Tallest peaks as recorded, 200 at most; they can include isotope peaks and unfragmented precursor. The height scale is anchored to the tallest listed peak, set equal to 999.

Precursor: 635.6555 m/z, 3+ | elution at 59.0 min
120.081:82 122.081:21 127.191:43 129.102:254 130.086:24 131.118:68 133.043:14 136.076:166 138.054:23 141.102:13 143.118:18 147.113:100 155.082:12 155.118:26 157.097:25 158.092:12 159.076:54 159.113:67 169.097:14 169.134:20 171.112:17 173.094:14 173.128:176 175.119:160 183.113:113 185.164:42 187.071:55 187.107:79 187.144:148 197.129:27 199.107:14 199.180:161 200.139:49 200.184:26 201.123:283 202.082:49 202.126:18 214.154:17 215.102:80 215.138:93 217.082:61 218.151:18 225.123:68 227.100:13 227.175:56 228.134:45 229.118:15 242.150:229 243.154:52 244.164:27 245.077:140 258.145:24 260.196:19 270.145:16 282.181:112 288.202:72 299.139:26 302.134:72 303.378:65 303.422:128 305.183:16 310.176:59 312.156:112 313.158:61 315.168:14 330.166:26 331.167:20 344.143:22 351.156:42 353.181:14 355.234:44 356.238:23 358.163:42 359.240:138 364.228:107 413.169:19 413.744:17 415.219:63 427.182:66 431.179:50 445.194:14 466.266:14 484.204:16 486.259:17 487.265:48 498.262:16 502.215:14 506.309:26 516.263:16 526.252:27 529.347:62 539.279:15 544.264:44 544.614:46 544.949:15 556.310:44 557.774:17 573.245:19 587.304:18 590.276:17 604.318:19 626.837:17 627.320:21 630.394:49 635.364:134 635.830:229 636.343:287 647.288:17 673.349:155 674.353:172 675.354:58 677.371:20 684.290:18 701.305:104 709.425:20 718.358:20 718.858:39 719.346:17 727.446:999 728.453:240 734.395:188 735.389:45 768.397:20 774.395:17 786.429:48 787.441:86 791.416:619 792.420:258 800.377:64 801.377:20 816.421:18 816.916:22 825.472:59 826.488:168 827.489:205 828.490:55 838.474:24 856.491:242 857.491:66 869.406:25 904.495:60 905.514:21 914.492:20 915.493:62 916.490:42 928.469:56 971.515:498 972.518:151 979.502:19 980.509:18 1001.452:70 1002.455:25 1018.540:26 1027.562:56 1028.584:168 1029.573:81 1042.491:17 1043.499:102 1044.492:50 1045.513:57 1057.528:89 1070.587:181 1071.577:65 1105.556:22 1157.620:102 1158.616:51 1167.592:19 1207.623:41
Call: DEKEAQVSNLGGGNFAIR, probability 99%
Molecular formula: C80H129N25O29 | Theoretical neutral mass: 1903.9388 Da | Precursor error: +3.1 ppm | Bonds covered: 14 of 17 | Measured neutral mass: 1903.945 Da | Termini: one end was not made by the enzyme | Residues the ladder does not order: D1-E2, K3-E4, G13-N14
Peak assignments:
immonium F: 120.081
y(1)-NH3: 158.092
y(1): 175.119
a(2): 217.082
b(2): 245.077
y(2): 288.202
b(6)^2: 351.156
y(3): 359.240
b(4)-H2O: 484.204
b(4): 502.215
y(4): 506.309
b(10)^2: 557.774
b(5): 573.245
y(6): 677.371
b(6)-NH3: 684.290
b(6): 701.305
y(7): 734.395
y(8)-NH3: 774.395
y(8): 791.416
y(8) iso1: 792.420
b(7): 800.377
b(7) iso1: 801.377
b(8)-H2O: 869.406
y(9): 904.495
b(9): 1001.452
b(9) iso1: 1002.455
y(10): 1018.540

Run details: The digest was prepared with trypsin. The peptide ions were fragmented by HCD.